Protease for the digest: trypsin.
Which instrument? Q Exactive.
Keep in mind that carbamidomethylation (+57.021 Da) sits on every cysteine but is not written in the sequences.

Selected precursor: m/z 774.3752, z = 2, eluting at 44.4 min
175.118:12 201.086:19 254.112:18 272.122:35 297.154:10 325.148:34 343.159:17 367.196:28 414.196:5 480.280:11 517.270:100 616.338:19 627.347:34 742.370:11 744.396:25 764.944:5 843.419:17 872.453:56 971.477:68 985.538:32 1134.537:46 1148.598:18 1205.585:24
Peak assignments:
ion	m/z
y3	367.196
y4	480.280
y5	627.347
y6	742.370
y7	843.419
y9	971.477
y10	1134.537
y11	1205.585
b2	201.086
b3	272.122
b4	343.159
b5	414.196
b3-H2O	254.112
b4-H2O	325.148
Sequence: EAAAAYGATDFIGYK
Probability: 0.99
Mods: none; Share of listed intensity explained: 57%; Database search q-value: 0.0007; Order taken from the database: E1-A2, G7-A8, G13-K15